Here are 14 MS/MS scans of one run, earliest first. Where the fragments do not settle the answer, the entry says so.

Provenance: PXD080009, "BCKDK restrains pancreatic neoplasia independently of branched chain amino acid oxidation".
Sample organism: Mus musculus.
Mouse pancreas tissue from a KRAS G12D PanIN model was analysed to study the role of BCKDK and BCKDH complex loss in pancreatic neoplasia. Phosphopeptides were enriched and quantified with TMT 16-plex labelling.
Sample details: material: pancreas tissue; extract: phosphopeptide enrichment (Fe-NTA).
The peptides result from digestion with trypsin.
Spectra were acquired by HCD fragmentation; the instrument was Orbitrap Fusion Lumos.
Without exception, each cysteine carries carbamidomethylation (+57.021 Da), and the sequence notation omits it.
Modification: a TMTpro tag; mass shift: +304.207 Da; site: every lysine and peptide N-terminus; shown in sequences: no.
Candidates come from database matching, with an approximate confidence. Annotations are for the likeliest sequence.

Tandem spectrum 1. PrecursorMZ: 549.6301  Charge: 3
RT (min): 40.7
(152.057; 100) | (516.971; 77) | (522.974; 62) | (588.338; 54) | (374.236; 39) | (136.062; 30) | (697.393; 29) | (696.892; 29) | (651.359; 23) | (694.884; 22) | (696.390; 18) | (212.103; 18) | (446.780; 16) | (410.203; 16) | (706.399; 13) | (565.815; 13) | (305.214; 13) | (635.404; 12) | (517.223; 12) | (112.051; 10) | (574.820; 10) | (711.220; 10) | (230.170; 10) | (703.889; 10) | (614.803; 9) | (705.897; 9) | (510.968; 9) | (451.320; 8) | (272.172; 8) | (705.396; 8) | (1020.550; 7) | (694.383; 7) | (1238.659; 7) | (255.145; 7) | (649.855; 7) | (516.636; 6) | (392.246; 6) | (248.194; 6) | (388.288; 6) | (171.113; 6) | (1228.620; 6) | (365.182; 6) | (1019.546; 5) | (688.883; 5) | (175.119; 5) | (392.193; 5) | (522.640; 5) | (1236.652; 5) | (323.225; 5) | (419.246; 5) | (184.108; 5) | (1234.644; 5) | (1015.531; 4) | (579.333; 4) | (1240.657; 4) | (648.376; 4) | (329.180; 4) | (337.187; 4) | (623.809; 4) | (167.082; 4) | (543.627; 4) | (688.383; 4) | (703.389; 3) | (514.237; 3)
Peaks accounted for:
175.119	y(1) +R
272.172	y(2) +P
446.780	y(5)++ +TSK
588.338	y(8)++ +PGE
255.145	y(2)-NH3
579.333	y(8)-H2O++
516.971	precursor-H3PO4+++
543.627	precursor-H2O+++
305.214	intact tag
Best candidate: S(ph)PGETSKPR
Posterior probability: 0.60

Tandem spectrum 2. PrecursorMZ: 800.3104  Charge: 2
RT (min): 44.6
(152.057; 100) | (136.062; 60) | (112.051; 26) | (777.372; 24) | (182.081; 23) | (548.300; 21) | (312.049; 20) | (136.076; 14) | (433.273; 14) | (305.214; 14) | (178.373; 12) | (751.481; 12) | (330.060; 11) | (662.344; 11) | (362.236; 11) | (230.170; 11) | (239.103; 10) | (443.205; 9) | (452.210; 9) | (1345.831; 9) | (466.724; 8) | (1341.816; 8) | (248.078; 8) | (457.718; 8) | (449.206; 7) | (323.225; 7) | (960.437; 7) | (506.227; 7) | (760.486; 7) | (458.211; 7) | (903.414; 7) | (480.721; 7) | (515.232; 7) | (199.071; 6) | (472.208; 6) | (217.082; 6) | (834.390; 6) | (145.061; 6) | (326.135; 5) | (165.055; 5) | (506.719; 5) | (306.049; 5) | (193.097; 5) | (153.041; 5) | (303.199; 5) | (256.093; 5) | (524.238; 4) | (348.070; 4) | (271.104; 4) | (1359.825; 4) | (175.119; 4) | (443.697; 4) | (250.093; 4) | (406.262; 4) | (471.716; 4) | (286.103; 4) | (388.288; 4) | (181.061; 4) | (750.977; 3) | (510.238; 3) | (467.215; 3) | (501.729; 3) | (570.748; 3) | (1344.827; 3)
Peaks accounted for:
182.081	y(1) +Y
239.103	y(2) +G
326.135	y(3) +S
362.236	b(1) +G
433.273	b(2) +A
548.300	b(3) +D
662.344	b(4) +N
777.372	b(5) +D
834.390	b(6) +G
903.414	b(7)-H3PO4
960.437	b(8)-H3PO4
136.076	imm Y
305.214	intact tag
Best candidate: GADNDGS(ph)GSESGY
Posterior probability: 0.99
Elemental formula: C54[13C]7H92N15[15N]2O31P
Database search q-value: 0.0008

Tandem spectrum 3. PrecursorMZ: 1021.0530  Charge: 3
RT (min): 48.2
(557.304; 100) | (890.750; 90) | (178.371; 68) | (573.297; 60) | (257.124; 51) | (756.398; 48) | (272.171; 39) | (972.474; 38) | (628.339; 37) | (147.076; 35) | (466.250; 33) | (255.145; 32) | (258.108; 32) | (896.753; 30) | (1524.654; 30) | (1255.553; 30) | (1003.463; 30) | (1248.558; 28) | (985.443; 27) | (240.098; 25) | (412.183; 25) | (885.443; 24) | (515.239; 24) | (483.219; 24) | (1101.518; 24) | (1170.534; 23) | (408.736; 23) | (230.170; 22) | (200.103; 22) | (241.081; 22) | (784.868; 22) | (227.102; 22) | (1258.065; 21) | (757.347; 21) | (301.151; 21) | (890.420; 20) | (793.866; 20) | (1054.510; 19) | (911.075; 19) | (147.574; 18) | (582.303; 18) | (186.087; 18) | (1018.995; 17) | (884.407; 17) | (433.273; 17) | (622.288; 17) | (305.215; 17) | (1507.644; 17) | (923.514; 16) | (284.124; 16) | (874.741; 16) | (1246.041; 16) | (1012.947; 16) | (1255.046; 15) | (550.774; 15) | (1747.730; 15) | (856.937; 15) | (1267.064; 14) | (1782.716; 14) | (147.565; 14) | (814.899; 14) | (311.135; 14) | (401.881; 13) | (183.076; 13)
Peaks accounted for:
272.171	y(2) +PR
557.304	y(5) +PST
628.339	y(6) +A
756.398	y(8) +GA
885.443	y(9) +E
972.474	y(10) +S
1101.518	y(11) +E
515.239	b(6)++
622.288	b(8)++ +VD
255.145	y(2)-NH3
1170.534	y(12)-H3PO4
408.736	b(5)-H3PO4++
466.250	b(6)-H3PO4++
573.297	b(8)-H3PO4++
200.103	internal-GAA
240.098	internal-EGA-H2O
258.108	internal-EGA
305.215	intact tag
Best candidate: GTQRS(ph)DVDSS(ph)S(ph)ES(ph)ESEGAAPSTPR
Posterior probability: 0.30
Other contenders: GTQRS(ph)DVDS(ph)SS(ph)ES(ph)ESEGAAPSTPR (confidence 0.25); GTQRS(ph)DVDS(ph)S(ph)SES(ph)ESEGAAPSTPR (confidence 0.20); GT(ph)QRSDVDSS(ph)S(ph)ES(ph)ESEGAAPSTPR (confidence 0.05)
The site of the modification is ambiguous.

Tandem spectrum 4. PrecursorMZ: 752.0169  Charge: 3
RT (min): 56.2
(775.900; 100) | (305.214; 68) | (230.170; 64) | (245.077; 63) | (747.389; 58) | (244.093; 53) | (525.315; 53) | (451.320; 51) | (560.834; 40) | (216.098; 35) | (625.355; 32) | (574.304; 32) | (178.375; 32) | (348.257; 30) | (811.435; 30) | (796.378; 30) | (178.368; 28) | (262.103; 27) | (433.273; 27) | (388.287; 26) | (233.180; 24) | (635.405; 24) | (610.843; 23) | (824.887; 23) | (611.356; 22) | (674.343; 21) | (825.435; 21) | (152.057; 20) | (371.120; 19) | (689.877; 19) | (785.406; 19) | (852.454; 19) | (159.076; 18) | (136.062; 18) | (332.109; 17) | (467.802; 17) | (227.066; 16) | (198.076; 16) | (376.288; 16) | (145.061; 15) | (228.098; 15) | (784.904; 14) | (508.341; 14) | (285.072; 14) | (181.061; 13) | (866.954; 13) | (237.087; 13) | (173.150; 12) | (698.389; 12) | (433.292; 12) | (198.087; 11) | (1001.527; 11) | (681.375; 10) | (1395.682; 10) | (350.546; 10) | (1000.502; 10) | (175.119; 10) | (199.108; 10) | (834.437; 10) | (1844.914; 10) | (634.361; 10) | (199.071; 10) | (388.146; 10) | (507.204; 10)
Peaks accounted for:
262.103	y(2) +QD
507.204	y(5) +TGS
433.273	b(1) +Q
433.292	b(2)++ +K
574.304	b(4)++ +S(ph)D
674.343	b(6)++ +AE
796.378	b(8)++ +ED
824.887	b(9)++ +G
244.093	y(2)-H2O
245.077	y(2)-NH3
332.109	y(3)-NH3
388.146	y(4)-H2O
467.802	b(3)-H3PO4++
525.315	b(4)-H3PO4++
560.834	b(5)-H3PO4++
625.355	b(6)-H3PO4++
689.877	b(7)-H3PO4++
747.389	b(8)-H3PO4++
775.900	b(9)-H3PO4++
825.435	b(10)-H3PO4++
145.061	internal-GS
159.076	internal-TG
198.087	internal-SQ-H2O
216.098	internal-SQ
305.214	intact tag
Best candidate: QKS(ph)DAEEDGVTGSQD
Posterior probability: 0.99
Elemental formula: C76[13C]14H147N20[15N]4O40P
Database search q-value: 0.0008

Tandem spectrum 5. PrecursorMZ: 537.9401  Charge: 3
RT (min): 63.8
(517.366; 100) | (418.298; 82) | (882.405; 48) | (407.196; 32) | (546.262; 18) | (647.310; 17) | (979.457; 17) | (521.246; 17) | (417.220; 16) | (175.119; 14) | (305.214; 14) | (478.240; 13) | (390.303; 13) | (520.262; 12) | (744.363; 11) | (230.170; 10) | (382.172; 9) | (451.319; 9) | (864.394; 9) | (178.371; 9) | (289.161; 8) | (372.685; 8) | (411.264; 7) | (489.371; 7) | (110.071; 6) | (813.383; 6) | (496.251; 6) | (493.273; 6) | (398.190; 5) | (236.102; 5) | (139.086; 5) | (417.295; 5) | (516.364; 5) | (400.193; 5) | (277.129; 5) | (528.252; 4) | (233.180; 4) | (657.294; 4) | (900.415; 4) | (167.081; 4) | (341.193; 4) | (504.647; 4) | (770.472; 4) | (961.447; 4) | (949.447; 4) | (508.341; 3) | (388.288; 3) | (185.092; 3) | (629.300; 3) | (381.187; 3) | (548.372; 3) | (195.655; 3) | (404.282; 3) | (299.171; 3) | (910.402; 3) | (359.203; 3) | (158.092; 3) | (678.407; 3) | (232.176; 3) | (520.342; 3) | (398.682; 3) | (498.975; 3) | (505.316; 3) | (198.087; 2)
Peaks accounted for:
175.119	y(1) +R
289.161	y(3) +GG
417.220	y(4) +Q
546.262	y(5) +E
647.310	y(6) +T
744.363	y(7) +P
372.685	y(7)++
418.298	b(1) +I
517.366	b(2) +V
158.092	y(1)-NH3
400.193	y(4)-NH3
528.252	y(5)-H2O
629.300	y(6)-H2O
813.383	y(8)-H3PO4
407.196	y(8)-H3PO4++
900.415	y(9)-H3PO4
770.472	b(5)-H3PO4
390.303	a(1)
489.371	a(2)
167.081	internal-PS-H2O
185.092	internal-PS
305.214	intact tag
Best candidate: IVPSS(ph)PTEQGGR
Posterior probability: 0.98
Elemental formula: C59[13C]7H112N17[15N]2O25P
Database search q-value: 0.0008

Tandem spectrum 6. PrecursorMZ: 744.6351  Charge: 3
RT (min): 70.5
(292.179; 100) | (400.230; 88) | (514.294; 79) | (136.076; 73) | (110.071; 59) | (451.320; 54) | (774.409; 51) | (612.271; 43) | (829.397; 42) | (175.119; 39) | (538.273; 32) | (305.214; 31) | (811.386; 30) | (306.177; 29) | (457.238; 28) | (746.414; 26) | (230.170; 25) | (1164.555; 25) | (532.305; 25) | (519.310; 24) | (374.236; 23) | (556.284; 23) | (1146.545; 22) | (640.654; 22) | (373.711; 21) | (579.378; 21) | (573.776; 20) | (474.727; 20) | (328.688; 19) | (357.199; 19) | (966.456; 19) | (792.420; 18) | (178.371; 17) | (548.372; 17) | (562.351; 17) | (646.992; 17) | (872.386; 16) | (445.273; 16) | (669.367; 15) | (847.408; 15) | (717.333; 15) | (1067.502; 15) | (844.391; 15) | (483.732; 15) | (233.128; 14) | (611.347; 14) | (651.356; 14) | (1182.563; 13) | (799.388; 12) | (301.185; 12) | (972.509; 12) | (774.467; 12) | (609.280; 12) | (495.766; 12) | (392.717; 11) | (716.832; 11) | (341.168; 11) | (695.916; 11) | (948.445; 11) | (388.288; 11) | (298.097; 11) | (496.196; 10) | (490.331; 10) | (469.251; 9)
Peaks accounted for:
175.119	y(1) +R
400.230	y(3) +PQ
469.251	y(4)-H3PO4
556.284	y(5)-H3PO4
669.367	y(6)-H3PO4
829.397	y(7)-H3PO4
966.456	y(8)-H3PO4
483.732	y(8)-H3PO4++
1067.502	y(9)-H3PO4
1164.555	y(10)-H3PO4
445.273	b(2)-H3PO4
612.271	b(3)-H3PO4
872.386	b(5)-H3PO4
496.196	internal-PTHC
609.280	internal-PTHCL
110.071	imm H
136.076	imm Y
305.214	intact tag
Best candidate: S(ph)AS(ph)PYPTHCLSS(ph)PQR
Posterior probability: 0.80
Other contenders: S(ph)ASPY(ph)PTHCLSS(ph)PQR (confidence 0.10)
The site of the modification is ambiguous.

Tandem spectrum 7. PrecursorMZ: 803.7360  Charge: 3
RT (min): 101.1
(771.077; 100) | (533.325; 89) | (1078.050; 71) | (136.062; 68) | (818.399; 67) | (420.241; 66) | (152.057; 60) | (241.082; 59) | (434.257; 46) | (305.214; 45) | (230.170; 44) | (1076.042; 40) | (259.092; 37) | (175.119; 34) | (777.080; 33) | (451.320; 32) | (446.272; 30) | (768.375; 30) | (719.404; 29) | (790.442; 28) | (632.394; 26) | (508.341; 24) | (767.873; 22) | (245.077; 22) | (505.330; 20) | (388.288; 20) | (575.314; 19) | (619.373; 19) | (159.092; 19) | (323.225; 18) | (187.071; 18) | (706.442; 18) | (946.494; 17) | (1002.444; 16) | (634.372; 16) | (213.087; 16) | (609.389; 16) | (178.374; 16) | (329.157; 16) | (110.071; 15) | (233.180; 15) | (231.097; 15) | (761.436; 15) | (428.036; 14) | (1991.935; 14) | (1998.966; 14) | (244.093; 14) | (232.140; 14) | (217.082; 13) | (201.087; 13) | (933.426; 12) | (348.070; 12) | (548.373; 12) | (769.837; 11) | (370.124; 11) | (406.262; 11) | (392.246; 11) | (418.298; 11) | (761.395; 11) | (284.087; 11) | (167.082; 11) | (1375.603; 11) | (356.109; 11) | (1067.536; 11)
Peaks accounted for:
175.119	y(1) +R
232.140	y(2) +G
446.272	y(4) +TL
575.314	y(5) +E
818.399	y(7) +NE
933.426	y(8) +D
420.241	b(1) +D
533.325	b(2) +L
719.404	b(3) +W
790.442	b(4) +A
1002.444	y(9)-H3PO4
761.395	y(11)-H3PO4++
946.494	y(14)-H3PO4++
392.246	a(1)
505.330	a(2)
771.077	precursor-H3PO4+++
159.092	imm W
305.214	intact tag
Best candidate: DLWASKS(ph)DNEETLGR
Posterior probability: 0.85
Other contenders: DLWAS(ph)KSDNEETLGR (confidence 0.10)
The site of the modification is ambiguous.
Elemental formula: C88[13C]14H164N23[15N]4O37P
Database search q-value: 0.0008

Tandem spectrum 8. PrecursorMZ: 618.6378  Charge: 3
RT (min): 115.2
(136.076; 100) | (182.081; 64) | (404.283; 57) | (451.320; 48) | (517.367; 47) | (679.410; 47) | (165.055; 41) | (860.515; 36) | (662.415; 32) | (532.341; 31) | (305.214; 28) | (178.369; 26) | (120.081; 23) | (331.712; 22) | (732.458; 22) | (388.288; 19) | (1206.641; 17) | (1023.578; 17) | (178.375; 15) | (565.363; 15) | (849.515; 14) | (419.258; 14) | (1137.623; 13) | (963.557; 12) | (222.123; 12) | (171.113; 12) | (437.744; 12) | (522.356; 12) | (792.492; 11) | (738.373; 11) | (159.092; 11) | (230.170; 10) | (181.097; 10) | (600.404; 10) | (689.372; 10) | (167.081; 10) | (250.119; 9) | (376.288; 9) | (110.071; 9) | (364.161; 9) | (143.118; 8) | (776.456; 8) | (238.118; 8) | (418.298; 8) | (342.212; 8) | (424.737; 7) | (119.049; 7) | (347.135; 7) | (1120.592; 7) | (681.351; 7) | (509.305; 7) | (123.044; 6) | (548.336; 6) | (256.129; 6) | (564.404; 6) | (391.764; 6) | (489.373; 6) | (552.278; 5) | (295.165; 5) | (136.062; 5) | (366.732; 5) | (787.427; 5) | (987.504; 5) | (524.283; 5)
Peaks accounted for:
182.081	y(1) +Y
295.165	y(2) +L
404.283	b(1) +V
517.367	b(2) +I
732.458	b(4) +TN
860.515	b(5) +Q
1023.578	b(6) +Y
1137.623	b(7) +N
600.404	b(3)-H2O
1120.592	b(7)-NH3
1206.641	b(8)-H3PO4
376.288	a(1)
489.373	a(2)
238.118	internal-PTG-H2O
256.129	internal-PTG
136.076	imm Y
305.214	intact tag
Best candidate: VITNQYNS(ph)PTGLY
Posterior probability: 0.90
Other contenders: VITNQYNSPT(ph)GLY (confidence 0.05)
The site of the modification is ambiguous.
Elemental formula: C74[13C]7H126N17[15N]2O28P
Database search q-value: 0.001

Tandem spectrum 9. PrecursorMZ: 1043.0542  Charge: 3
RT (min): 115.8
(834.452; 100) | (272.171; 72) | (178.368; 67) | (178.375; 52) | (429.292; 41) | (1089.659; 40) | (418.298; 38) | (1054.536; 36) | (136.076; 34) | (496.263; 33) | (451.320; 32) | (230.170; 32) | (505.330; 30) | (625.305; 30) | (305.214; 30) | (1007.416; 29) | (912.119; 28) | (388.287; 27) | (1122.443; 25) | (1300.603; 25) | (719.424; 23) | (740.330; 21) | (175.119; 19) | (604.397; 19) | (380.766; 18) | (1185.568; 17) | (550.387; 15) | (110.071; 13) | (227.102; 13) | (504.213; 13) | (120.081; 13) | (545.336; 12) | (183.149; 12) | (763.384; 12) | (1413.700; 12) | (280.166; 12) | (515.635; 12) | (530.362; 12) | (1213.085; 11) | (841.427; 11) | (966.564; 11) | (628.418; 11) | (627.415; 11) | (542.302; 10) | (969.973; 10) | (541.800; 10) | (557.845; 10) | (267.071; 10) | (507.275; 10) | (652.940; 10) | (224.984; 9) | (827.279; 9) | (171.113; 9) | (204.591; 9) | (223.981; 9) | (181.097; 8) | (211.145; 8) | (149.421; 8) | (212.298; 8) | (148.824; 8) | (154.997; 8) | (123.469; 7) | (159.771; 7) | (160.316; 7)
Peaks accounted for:
175.119	y(1) +R
272.171	y(2) +P
496.263	y(4) +SH
625.305	y(5) +E
740.330	y(6) +D
418.298	b(1) +I
505.330	b(2) +S
604.397	b(3) +V
719.424	b(4) +D
834.452	b(5) +D
1054.536	b(7) +YG
1185.568	b(8) +M
1300.603	b(9) +D
110.071	imm H
136.076	imm Y
305.214	intact tag
Best candidate: ISVDDYGMDLNS(ph)DDS(ph)T(ph)DDESHPR
Posterior probability: 0.85
Elemental formula: C111[13C]7H183N30[15N]2O59P3S
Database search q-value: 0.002

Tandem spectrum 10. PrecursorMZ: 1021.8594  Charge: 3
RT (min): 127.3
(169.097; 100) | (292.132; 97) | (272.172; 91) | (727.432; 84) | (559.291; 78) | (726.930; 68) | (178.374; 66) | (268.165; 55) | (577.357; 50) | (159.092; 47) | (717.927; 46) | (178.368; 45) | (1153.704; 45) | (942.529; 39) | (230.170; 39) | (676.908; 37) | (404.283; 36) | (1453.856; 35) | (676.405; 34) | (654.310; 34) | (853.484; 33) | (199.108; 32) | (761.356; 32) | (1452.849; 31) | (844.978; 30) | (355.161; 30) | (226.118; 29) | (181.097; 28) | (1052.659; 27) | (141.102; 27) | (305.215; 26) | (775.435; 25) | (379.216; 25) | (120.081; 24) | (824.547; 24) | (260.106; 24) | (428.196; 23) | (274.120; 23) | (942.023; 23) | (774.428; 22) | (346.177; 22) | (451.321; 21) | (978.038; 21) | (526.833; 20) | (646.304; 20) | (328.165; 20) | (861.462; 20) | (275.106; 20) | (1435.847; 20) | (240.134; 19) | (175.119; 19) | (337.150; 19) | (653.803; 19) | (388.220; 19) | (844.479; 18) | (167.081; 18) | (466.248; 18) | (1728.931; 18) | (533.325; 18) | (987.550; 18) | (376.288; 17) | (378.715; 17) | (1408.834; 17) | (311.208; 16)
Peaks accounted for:
292.132	y(2) +CL
559.291	y(5) +PAV
824.547	b(2) +SK
1052.659	b(4) +VE
526.833	b(4)++
1153.704	b(5) +T
577.357	b(5)++
676.405	b(7)++ +PT
1452.849	b(8) +T
726.930	b(8)++
274.120	y(2)-H2O
717.927	b(8)-H2O++
853.484	b(11)-H3PO4++
240.134	internal-APA
268.165	internal-PAV
328.165	internal-PTF-H2O
346.177	internal-PTF
428.196	internal-PAVC
120.081	imm F
305.215	intact tag
676.908	b(7)++ iso1
727.432	b(8)++ iso1
1453.856	b(8) iso1
Best candidate: SKVETPTTPSS(ph)PSTPTFAPAVCL
Posterior probability: 0.65
Other contenders: SKVETPTTPS(ph)SPSTPTFAPAVCL (confidence 0.15)
The site of the modification is ambiguous.

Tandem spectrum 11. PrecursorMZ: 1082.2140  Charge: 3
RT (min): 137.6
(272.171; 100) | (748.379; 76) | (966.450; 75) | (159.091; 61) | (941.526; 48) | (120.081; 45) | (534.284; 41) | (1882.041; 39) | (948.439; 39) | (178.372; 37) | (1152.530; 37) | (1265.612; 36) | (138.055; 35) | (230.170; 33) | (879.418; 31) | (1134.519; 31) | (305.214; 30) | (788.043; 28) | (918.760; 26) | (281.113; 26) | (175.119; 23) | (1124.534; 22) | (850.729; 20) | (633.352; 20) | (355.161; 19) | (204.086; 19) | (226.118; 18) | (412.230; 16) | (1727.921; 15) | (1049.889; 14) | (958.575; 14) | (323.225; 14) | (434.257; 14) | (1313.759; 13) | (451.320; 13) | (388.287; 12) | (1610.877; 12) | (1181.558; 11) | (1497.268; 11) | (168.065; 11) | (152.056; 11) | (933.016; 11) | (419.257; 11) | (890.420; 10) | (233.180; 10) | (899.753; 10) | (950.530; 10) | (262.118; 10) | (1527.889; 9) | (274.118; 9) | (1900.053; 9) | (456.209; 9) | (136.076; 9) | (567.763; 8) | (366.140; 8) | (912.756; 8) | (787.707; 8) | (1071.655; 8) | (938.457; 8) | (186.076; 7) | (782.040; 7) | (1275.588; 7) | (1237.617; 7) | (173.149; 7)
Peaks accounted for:
175.119	y(1) +R
272.171	y(2) +P
419.257	b(1) +N
534.284	b(2) +D
633.352	b(3) +V
748.379	b(4) +D
879.418	b(5) +M
966.450	b(6) +S
1152.530	b(7) +W
1265.612	b(8) +I
412.230	y(4)-H3PO4
958.575	y(6)-H3PO4
1071.655	y(7)-H3PO4
1313.759	y(9)-H3PO4
1527.889	y(11)-H3PO4
1882.041	y(14)-H3PO4
941.526	y(14)-H3PO4++
948.439	b(6)-H2O
1134.519	b(7)-H2O
938.457	a(6)
1124.534	a(7)
1237.617	a(8)
226.118	internal-PQ
274.118	internal-SW
355.161	internal-PQE
456.209	internal-PQET
159.091	imm W
305.214	intact tag
Best candidate: NDVDMSWIPQETLNQINKAS(ph)PR
Posterior probability: 0.99
Elemental formula: C125[13C]14H225N34[15N]4O46PS

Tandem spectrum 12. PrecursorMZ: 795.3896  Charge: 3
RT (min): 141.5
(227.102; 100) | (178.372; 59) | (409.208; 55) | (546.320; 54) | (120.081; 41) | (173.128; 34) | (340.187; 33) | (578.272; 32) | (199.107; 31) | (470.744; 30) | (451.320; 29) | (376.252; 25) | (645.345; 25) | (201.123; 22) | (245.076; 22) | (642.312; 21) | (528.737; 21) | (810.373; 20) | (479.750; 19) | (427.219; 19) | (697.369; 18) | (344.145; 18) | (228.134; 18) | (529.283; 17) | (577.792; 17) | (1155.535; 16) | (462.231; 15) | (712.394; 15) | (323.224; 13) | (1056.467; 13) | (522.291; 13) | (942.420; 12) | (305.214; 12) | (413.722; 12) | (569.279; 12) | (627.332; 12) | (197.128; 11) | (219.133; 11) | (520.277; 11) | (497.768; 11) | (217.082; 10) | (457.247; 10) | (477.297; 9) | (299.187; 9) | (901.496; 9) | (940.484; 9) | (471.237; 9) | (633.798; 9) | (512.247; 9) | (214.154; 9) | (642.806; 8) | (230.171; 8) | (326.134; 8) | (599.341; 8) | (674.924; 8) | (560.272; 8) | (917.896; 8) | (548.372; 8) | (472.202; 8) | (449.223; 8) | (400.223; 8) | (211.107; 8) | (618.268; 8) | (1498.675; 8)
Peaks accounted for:
219.133	y(2) +LS
645.345	y(6)
376.252	b(1) +A
477.297	b(2) +T
942.420	b(6)
1056.467	b(7) +N
1155.535	b(8) +V
1498.675	b(11) +DEV
201.123	y(2)-H2O
627.332	y(6)-H2O
546.320	b(3)-H3PO4
810.373	b(5)-H2O
305.214	intact tag
Best candidate: ATS(ph)PSNNVDEVQIPEISLS
Posterior probability: 0.98
Elemental formula: C92[13C]7H164N23[15N]2O40P
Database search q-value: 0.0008

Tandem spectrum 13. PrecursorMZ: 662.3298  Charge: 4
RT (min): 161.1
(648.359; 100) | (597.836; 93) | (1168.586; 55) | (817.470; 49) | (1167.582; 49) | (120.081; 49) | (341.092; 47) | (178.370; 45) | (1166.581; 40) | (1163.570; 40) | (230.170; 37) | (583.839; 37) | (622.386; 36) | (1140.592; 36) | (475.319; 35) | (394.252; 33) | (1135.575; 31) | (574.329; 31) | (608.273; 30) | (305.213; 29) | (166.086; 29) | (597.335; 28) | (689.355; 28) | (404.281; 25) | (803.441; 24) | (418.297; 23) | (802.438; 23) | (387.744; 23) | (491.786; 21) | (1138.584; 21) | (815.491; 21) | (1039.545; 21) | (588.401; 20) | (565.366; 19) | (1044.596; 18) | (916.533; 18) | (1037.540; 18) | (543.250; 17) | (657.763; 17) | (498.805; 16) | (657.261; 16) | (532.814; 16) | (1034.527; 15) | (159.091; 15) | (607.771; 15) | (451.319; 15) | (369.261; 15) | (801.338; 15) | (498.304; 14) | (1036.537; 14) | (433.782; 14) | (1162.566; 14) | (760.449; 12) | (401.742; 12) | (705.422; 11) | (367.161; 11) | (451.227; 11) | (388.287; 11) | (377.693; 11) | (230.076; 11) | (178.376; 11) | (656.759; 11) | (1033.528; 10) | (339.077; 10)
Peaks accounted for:
166.086	y(1) +F
404.281	b(1) +V
475.319	b(2) +A
588.401	b(3) +L
760.449	b(5) +GD
817.470	b(6) +G
916.533	b(7) +V
1044.596	b(8) +Q
120.081	imm F
305.213	intact tag
Best candidate: VALGDGVQLPPGDYSTT(ph)PGGTLF
Posterior probability: 0.40
Other contenders: VALGDGVQLPPGDY(ph)STTPGGTLF (confidence 0.25); VALGDGVQLPPGDYS(ph)TTPGGTLF (confidence 0.15); VALGDGVQLPPGDYST(ph)TPGGTLF (confidence 0.05)
The site of the modification is ambiguous.

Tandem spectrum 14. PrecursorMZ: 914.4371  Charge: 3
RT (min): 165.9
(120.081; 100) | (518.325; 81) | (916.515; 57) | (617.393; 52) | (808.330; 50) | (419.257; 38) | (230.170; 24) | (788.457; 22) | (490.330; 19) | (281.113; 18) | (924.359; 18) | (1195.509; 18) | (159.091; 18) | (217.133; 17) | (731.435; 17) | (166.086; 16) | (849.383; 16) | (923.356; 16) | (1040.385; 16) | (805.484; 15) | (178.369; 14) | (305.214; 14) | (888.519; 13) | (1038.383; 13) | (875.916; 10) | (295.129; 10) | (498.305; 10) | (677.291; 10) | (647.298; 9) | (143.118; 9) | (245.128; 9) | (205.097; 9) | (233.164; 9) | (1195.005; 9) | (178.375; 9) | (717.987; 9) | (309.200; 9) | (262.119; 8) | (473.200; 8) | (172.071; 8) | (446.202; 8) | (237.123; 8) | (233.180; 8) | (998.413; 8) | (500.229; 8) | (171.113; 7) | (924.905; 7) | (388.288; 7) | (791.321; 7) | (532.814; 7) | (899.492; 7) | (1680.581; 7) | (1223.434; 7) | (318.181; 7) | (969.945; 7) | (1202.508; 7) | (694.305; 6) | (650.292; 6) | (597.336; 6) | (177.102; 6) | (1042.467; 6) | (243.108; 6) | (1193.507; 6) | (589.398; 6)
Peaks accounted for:
166.086	y(1) +F
237.123	y(2) +A
419.257	b(1) +N
518.325	b(2) +V
617.393	b(3) +V
731.435	b(4) +N
788.457	b(5) +G
916.515	b(6) +Q
318.181	y(3)-H2O
899.492	b(6)-NH3
490.330	a(2)
589.398	a(3)
888.519	a(6)
143.118	internal-VA-CO
171.113	internal-VA
172.071	internal-NG
217.133	internal-PF-CO
243.108	internal-NQ
245.128	internal-PF
446.202	internal-PFSN
120.081	imm F
159.091	imm W
305.214	intact tag
Best candidate: NVVNGQPFSNWWDNNSNQVAF
Posterior probability: 0.90
Elemental formula: C117[13C]7H174N32[15N]2O37